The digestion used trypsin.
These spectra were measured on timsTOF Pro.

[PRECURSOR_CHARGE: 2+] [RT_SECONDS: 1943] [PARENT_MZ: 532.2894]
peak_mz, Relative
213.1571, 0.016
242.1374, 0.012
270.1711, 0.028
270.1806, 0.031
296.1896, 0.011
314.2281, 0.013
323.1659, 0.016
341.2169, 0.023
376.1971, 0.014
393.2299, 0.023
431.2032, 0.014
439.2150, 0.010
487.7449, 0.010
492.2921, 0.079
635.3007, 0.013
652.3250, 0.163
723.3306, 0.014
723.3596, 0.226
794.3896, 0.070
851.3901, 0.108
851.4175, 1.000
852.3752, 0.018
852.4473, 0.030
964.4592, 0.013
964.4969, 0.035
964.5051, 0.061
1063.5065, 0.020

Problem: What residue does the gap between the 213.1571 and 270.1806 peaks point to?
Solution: Subtraction gives 57.0235, which matches the residue mass of glycine (G) (57.0215).

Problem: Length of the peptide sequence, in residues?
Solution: Length: 10 residues.

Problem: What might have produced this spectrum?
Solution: VIGAAC(cam)VFAR
Conf.: confident

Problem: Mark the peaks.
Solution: 213.16 -> b_2 | 270.18 -> b_3 | 341.22 -> b_4 | 376.20 -> y_3-NH3 | 393.23 -> y_3 | 492.29 -> y_4 | 635.30 -> y_5-NH3 | 652.33 -> y_5 | 723.36 -> y_6 | 794.39 -> y_7 | 851.42 -> y_8 | 964.51 -> y_9